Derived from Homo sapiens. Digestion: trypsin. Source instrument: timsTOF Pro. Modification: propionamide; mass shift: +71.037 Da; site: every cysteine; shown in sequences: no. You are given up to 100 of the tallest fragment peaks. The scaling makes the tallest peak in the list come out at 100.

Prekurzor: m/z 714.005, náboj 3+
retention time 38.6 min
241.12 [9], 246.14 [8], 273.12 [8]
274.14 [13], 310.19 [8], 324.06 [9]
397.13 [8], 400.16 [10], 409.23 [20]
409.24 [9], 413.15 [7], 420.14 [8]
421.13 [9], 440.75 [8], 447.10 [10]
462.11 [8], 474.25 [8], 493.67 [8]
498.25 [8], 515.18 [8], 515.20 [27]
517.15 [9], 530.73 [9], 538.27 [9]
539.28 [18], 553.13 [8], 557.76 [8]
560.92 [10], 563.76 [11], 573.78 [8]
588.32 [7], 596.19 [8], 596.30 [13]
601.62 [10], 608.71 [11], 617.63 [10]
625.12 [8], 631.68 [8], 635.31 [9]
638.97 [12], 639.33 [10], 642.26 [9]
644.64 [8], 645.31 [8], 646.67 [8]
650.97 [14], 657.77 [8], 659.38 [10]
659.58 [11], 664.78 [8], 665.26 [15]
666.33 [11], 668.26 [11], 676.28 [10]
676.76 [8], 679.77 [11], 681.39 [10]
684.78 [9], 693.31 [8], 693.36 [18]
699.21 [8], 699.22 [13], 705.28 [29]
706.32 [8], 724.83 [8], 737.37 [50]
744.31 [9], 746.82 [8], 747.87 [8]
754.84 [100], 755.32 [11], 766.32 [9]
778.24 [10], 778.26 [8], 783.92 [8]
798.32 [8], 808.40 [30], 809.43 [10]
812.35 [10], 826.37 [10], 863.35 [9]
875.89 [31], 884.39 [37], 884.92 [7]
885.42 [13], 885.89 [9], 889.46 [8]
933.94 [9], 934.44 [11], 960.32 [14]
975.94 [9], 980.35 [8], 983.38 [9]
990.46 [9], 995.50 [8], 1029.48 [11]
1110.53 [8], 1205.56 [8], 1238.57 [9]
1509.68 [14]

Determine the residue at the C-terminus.
R, arginine.

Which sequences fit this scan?
#1 ATTVTGTPCQDWAAQEPHR, 99%

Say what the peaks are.
274.14: b(3), 400.16: PCQ internal, 409.23: y(3), 474.25: b(5), 538.27: y(4), 666.33: y(5), 706.32: y(11)^2, 737.37: y(6), 754.84: y(12)^2, 808.40: y(7), 875.89: y(15)-NH3^2, 884.39: y(15)^2, 885.42: b(9)-H2O, 933.94: y(16)^2, 934.44: y(16)^2 M+1, 975.94: y(17)-NH3^2

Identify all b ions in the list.
b3 and b5.